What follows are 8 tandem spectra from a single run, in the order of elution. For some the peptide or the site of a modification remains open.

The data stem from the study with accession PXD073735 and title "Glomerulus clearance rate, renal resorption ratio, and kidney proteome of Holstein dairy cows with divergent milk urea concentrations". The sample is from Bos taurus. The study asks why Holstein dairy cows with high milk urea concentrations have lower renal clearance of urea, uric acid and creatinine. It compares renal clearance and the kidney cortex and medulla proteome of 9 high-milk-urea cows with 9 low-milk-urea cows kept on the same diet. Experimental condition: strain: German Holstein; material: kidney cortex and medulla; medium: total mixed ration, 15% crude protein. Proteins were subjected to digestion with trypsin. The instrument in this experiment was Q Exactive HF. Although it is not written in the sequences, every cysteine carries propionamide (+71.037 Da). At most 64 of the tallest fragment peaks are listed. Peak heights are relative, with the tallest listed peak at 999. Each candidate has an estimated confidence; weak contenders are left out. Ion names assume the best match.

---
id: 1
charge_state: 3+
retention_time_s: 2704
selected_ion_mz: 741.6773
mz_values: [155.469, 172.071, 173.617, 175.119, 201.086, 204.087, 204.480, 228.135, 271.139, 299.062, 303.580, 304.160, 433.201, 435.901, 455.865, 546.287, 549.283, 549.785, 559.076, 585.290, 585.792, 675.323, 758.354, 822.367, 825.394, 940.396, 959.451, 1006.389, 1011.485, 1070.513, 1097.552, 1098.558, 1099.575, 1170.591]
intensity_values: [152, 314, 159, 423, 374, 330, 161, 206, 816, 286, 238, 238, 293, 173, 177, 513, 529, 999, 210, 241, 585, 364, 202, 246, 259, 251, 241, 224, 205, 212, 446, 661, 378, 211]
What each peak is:
| m/z | ion |
|---|---|
| 175.119 | y1 +R |
| 304.160 | y2 +E |
| 433.201 | y3 +E |
| 546.287 | y4 +L |
| 675.323 | y5 +E |
| 822.367 | y6 +M[Oxidation] |
| 1011.485 | y16^2 |
| 201.086 | b2 +AE |
Best candidate: AEEQEKLLEESNM[Oxidation]ELEER with an M+1 precursor
Confidence: 0.90
Source protein: Kinesin-like protein (KIF3A, A0AAA9SDE6) | Residues: 490-507 | Neutral mass: 2222.010 Da (M+1 peak)

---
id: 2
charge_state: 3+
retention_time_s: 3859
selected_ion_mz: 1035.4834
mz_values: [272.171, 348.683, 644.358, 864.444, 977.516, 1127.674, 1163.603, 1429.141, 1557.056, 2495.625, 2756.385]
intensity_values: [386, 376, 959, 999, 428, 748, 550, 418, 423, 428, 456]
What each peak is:
| m/z | ion |
|---|---|
| 644.358 | y6 |
| 864.444 | y8 +GY |
| 977.516 | y9 +L |
| 1163.603 | y10 +W |
Best candidate: EEQM[Oxidation]LAHGYPAYTTSCAWLGYPDATLK with an M+1 precursor
Confidence: 0.60
Neutral mass: 3103.428 Da (M+1 peak)

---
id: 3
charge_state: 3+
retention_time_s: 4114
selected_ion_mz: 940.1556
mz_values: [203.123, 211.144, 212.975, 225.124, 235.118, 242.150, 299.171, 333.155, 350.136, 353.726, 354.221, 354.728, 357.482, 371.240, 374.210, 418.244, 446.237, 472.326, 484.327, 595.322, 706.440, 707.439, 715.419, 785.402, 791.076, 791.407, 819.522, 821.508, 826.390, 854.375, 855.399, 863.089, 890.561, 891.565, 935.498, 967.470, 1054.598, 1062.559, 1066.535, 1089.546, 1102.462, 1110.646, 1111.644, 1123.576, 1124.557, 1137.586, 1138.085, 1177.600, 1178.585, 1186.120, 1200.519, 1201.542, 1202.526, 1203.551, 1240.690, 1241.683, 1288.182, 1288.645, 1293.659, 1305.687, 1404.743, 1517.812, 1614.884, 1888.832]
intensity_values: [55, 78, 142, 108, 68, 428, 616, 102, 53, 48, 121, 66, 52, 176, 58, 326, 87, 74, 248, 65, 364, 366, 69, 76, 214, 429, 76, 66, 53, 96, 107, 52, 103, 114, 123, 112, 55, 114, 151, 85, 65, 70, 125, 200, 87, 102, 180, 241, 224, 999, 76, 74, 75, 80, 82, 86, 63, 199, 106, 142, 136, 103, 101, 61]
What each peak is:
| m/z | ion |
|---|---|
| 371.240 | y3 +PVR |
| 484.327 | y4 +I |
| 1062.559 | y9 |
| 1177.600 | y10 +D |
| 1305.687 | y11 +K |
| 1404.743 | y12 +V |
| 1517.812 | y13 +I |
| 1137.586 | y20^2 |
| 1186.120 | y21^2 +P |
| 242.150 | b2 +IQ |
| 299.171 | b3 +G |
| 446.237 | b4 +F |
| 1288.645 | y11-NH3 |
| 225.124 | b2-NH3 |
| 418.244 | a4 |
| 333.155 | internal-QGF |
| 1138.085 | y20^2 M+1 |
Best candidate: IQGFPPTSDENIIVKDTTFNDIPVR with an M+2 precursor
Confidence: 0.90
Source protein: Arylacetamide deacetylase (AADAC, Q0P5B7) | Residues: 68-92 | Neutral mass: 2817.445 Da (M+2 peak)

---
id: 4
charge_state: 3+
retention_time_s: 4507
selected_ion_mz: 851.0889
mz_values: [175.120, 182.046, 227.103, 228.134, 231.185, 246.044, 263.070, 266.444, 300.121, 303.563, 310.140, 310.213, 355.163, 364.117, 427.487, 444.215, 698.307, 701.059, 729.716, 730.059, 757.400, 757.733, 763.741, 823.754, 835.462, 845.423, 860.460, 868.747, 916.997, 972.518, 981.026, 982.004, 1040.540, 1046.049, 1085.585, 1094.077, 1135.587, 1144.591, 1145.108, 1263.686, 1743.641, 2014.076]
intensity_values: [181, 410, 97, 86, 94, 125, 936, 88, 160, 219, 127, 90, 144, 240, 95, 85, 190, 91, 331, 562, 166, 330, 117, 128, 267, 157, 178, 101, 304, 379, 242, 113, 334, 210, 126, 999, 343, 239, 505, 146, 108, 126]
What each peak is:
| m/z | ion |
|---|---|
| 175.120 | y1 +R |
| 835.462 | y7 |
| 972.518 | y8 +H |
| 1135.587 | y9 +Y |
| 1263.686 | y10 +K |
| 860.460 | y14^2 |
| 916.997 | y15^2 +L |
| 981.026 | y16^2 +Q |
| 1094.077 | y18^2 +PE |
| 729.716 | y18^3 |
| 1144.591 | y19^2 +T |
| 263.070 | b2 +DM[Oxidation] |
| 364.117 | b3 +T |
| 300.121 | b3-CH4SO |
| 227.103 | internal-PE |
| 355.163 | internal-PEQ |
Best candidate: DM[Oxidation]TPEQLDDILKYHTEIVFAR with an M+1 precursor
Confidence: 0.99
Source protein: Sodium/potassium-transporting ATPase subunit alpha-1 (ATP1A1, Q08DA1) | Residues: 670-690 | Neutral mass: 2550.245 Da (M+1 peak)

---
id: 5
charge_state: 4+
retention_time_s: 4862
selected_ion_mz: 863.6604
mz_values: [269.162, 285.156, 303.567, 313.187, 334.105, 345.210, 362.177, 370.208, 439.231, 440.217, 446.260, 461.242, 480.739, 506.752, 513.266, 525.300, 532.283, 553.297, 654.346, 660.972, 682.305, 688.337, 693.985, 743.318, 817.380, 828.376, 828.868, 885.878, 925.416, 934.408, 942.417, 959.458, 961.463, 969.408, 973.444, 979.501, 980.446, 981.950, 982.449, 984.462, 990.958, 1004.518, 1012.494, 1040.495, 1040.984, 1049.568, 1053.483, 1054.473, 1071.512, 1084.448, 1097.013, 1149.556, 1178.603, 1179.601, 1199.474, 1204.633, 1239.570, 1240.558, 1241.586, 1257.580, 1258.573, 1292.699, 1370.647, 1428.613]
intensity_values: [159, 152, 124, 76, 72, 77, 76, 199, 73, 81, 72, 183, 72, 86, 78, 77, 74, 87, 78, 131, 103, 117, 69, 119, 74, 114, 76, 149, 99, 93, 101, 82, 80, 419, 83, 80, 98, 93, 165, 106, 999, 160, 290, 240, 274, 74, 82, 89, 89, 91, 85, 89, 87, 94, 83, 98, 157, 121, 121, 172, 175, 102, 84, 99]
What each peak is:
| m/z | ion |
|---|---|
| 269.162 | y2 +HL |
| 370.208 | y3 +T |
| 743.318 | y6 +EED |
| 969.408 | y8 +PE |
| 1084.448 | y9 +D |
| 1199.474 | y10 +D |
| 1428.613 | y12 +TK |
| 828.376 | y14^2 +NL |
| 885.878 | y15^2 +D |
| 942.417 | y16^2 +L |
| 990.958 | y17^2 +P |
| 660.972 | y17^3 |
| 1040.495 | y18^2 +V |
| 693.985 | y18^3 |
| 1097.013 | y19^2 +I |
| 285.156 | b3 +VAN |
| 513.266 | b5 +LN[Deamidated] |
| 984.462 | b10 |
| 1071.512 | b11 +S |
| 1257.580 | b12 +W |
| 1370.647 | b13 +I |
| 981.950 | y17-H2O^2 |
| 982.449 | y17-NH3^2 |
| 682.305 | b7-NH3 |
| 1053.483 | b11-H2O |
| 1054.473 | b11-NH3 |
| 1239.570 | b12-H2O |
| 1240.558 | b12-NH3 |
| 440.217 | internal-PLDN |
| 553.297 | internal-PLDNL |
| 654.346 | internal-PLDNLT |
| 1258.573 | b12 M+1 |
Best candidate: VANLN[Deamidated]GELGDSWIVPLDNLTKDDPEEEDTHL with an M+2 precursor
Confidence: 0.90
Source protein: Podocalyxin (PODXL, F1MLI8) | Residues: 475-505 | Neutral mass: 3450.612 Da (M+2 peak)

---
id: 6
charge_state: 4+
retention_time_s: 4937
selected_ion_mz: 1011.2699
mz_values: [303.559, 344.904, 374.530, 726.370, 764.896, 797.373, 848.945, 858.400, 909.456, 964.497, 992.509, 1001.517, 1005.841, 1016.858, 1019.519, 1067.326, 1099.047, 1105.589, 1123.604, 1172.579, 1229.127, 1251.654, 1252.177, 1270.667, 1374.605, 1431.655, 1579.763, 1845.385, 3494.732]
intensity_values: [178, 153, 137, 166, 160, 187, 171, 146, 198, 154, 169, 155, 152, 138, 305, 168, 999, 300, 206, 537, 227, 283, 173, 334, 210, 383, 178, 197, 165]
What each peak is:
| m/z | ion |
|---|---|
| 1019.519 | y9 |
| 1431.655 | y13 |
| 858.400 | y15^2 +HF |
| 964.497 | y17^2 +LV |
| 1099.047 | y20^2 +PTA |
| 1172.579 | y21^2 +F |
| 1229.127 | y22^2 +L |
| 909.456 | b8 |
| 1123.604 | b10 +TL |
| 1270.667 | b11 +F |
| 848.945 | b15^2 |
| 1001.517 | y9-H2O |
| 992.509 | b9-H2O |
| 1105.589 | b10-H2O |
| 726.370 | b13-H2O^2 |
Best candidate: TILDDHTLTLFQANLFPTALVHFGPEEPTGSYLEPR with an M+2 precursor
Confidence: 0.90
Source protein: Tether containing UBX domain for GLUT4 (ASPSCR1, A5PK76) | Residues: 438-473 | Neutral mass: 4041.050 Da (M+2 peak)

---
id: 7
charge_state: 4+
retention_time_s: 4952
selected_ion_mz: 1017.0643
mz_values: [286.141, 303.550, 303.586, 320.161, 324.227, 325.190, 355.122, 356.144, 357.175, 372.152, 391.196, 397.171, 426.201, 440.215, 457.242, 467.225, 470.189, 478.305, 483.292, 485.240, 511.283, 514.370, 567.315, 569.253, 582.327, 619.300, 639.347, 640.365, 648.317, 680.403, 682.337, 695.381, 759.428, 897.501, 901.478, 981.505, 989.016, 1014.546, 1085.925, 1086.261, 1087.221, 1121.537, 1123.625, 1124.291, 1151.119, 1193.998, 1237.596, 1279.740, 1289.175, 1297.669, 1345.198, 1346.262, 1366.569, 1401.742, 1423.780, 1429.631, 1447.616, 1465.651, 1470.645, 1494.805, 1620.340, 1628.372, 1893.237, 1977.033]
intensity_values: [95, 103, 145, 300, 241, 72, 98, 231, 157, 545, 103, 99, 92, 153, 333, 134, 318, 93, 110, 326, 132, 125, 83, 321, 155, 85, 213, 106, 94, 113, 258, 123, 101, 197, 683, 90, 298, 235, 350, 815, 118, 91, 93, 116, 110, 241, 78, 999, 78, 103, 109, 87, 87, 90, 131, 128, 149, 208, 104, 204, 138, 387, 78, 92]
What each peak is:
| m/z | ion |
|---|---|
| 514.370 | y4 |
| 897.501 | y8 |
| 1279.740 | y12 |
| 640.365 | y12^2 |
| 1123.625 | y20^2 |
| 1494.805 | y27^2 |
| 1628.372 | y30^2 +PGI |
| 1085.925 | y30^3 |
| 372.152 | b4 |
| 485.240 | b5 +I |
| 695.381 | b7 +PL |
| 355.122 | b4-NH3 |
| 467.225 | b5-H2O |
| 457.242 | a5 |
| 286.141 | internal-GDI |
| 324.227 | internal-IPL |
| 357.175 | internal-QDI |
| 391.196 | internal-KFD |
| 567.315 | internal-PGIGEI |
| 1086.261 | y30^3 M+1 |
Best candidate: GAQDIPLIPGIGEIINTDNIIKFDHVPLATPNGDILIR with an M+2 precursor
Confidence: 0.60
Neutral mass: 4064.228 Da (M+2 peak)

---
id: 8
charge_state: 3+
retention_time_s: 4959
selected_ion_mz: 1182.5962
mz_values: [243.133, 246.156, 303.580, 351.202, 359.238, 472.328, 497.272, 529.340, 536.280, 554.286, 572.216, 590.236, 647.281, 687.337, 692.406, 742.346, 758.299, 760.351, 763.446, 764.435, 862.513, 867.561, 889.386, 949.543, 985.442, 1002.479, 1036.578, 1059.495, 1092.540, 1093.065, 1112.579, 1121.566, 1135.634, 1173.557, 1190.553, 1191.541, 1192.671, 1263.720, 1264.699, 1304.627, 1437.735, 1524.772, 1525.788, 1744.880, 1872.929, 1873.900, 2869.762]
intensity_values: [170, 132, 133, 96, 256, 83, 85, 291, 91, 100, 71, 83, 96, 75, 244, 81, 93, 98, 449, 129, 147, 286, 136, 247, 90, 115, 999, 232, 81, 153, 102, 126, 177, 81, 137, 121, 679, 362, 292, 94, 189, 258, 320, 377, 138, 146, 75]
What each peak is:
| m/z | ion |
|---|---|
| 246.156 | y2 +AR |
| 359.238 | y3 +L |
| 472.328 | y4 +L |
| 529.340 | y5 +G |
| 692.406 | y6 +Y |
| 763.446 | y7 +A |
| 862.513 | y8 +V |
| 949.543 | y9 +S |
| 1036.578 | y10 +S |
| 1135.634 | y11 +V |
| 1192.671 | y12 +G |
| 1263.720 | y13 +A |
| 1437.735 | y14 +C |
| 1524.772 | y15 +S |
| 1744.880 | y17 +GY |
| 1872.929 | y18 +Q |
| 1092.540 | y21^2 +PTI |
| 243.133 | b2 +EI |
| 760.351 | b7 |
| 889.386 | b8 +E |
| 1002.479 | b9 +L |
| 1059.495 | b10 +G |
| 1190.553 | b11 +M |
| 554.286 | b5-H2O |
| 742.346 | b7-H2O |
| 497.272 | internal-PTIQG |
| 1525.788 | y15 M+1 |
Best candidate: EIISEMGELGMLGPTIQGYSCAGVSSVAYGLLAR with an M+2 precursor
Confidence: 0.90
Next best: EIISEMGELGMLGPTIQ[Deamidated]GYSCAGVSSVAYGLLAR with an M+1 precursor, 0.10
The 1 Da shift has two readings: isotope or deamidation.
Source protein: Glutaryl-CoA dehydrogenase, mitochondrial (GCDH, Q2KHZ9) | Residues: 95-128 | Neutral mass: 3544.767 Da (M+2 peak)